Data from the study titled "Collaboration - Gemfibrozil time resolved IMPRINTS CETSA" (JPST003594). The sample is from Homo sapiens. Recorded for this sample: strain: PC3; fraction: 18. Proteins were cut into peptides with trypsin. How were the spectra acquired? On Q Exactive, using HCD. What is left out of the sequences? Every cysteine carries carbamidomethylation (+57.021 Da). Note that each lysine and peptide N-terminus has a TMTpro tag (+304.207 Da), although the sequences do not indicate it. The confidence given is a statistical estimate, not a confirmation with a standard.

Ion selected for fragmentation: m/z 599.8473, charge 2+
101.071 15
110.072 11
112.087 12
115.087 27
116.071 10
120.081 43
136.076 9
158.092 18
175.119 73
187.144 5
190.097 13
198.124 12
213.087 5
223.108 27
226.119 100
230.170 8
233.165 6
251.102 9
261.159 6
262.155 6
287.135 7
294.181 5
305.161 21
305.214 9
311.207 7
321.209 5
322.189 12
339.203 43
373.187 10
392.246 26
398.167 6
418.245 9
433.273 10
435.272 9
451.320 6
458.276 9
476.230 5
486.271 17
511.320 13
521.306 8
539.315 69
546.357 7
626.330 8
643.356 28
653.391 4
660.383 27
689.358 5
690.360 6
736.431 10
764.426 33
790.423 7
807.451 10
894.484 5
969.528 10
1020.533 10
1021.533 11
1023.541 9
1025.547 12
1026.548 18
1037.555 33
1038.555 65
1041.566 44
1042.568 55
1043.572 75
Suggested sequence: SFPQIFR (prob. 0.99)
PTMs: only the fixed ones; Calculated mass: 1197.6831 Da; Mass error: -2.5 ppm; Matched intensity: 43%; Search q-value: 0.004; Protein: Tryptophan--tRNA ligase, cytoplasmic (WARS1, P23381); Organism: Homo sapiens; Observed mass: 1197.680 Da; Specificity: one end was not made by the enzyme
Identified fragments:
m/z 101.071: imm Q
m/z 112.087: imm R-NH3
m/z 120.081: imm F
m/z 158.092: y1-NH3
m/z 175.119: y1
m/z 305.161: y2-NH3
m/z 305.214: tag ion
m/z 322.189: y2
m/z 339.203: int PQI
m/z 373.187: int FPQ
m/z 392.246: b1
m/z 418.245: y3-NH3
m/z 435.272: y3
m/z 486.271: int FPQI
m/z 511.320: a2
m/z 521.306: b2-H2O
m/z 539.315: b2
m/z 643.356: y5-NH3
m/z 660.383: y5
m/z 736.431: a4
m/z 764.426: b4
m/z 790.423: y6-NH3
m/z 807.451: y6